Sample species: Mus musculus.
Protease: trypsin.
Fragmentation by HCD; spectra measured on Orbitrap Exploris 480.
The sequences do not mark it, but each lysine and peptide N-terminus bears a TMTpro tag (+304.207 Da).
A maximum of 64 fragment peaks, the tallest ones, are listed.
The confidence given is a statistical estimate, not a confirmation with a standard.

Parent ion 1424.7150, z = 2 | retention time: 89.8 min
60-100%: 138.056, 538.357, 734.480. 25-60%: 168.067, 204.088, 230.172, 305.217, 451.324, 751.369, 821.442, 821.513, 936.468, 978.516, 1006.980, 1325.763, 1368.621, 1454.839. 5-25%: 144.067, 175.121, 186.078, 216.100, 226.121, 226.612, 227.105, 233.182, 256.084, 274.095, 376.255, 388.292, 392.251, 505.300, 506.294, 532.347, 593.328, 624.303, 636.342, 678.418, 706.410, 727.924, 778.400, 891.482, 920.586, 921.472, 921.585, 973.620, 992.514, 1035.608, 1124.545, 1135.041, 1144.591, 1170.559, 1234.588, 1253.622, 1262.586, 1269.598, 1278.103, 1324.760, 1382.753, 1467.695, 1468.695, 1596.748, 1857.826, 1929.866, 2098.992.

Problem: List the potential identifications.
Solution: SNSLDDSTEDVQSMDVSPVSK (high, 99%)

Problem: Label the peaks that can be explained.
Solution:
305.217 → whole tag
392.251 → b1
451.324 → y1
506.294 → b2
538.357 → y2
593.328 → b3
678.418 → a4
706.410 → b4
734.480 → y4
821.442 → b5
821.513 → y5
920.586 → y6
921.585 → y6 13C
936.468 → b6
1035.608 → y7
1124.545 → b8
1368.621 → b10
1467.695 → b11
1468.695 → b11 13C

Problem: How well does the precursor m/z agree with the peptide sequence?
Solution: Calc. m/z 1424.7043, error +7.5 ppm.